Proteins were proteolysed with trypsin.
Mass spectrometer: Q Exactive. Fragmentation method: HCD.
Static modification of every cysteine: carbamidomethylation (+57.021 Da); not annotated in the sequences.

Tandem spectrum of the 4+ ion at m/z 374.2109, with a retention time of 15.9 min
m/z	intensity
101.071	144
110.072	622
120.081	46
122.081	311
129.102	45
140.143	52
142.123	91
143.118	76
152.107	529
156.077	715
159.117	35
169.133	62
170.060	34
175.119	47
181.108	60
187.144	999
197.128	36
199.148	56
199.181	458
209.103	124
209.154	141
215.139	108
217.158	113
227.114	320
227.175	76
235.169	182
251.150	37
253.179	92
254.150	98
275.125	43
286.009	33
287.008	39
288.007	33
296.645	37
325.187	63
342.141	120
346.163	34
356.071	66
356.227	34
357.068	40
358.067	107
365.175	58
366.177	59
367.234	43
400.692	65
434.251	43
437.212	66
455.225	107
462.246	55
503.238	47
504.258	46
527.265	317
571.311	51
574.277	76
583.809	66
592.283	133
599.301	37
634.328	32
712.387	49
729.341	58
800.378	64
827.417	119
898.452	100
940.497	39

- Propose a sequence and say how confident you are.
  LITLGK(+68.03)AHHLDAH
How sure: 90%
Competing matches: none found

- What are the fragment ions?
  y1 at 156.077; y2 at 227.114; y3 at 342.141; y4 at 455.225; y5 at 592.283; y5^2 at 296.645; y6 at 729.341; y6^2 at 365.175; y7 at 800.378; y7^2 at 400.692; y9^2 at 527.265; y10^2 at 583.809; y11^2 at 634.328; b2 at 227.175; y2-18 at 209.103; y4-18 at 437.212; y5-18 at 574.277; a2 at 199.181; int IT-28 at 187.144; int IT-18 at 197.128; int IT at 215.139; int HL at 251.150; int GK(+68.03) at 254.150; int HH at 275.125; int GK(+68.03)A at 325.187; int AHH at 346.163; int HLD at 366.177; int LGK(+68.03) at 367.234; int GK(+68.03)AH at 462.246; int HHLD at 503.238; H immonium at 110.072

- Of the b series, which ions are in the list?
  b2.

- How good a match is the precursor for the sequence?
  Using the theoretical m/z of 374.2110, one obtains an error of -0.4 ppm.

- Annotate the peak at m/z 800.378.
  That's y7 at m/z 800.378, in other words the last 7 residues (AHHLDAH), charge 1+.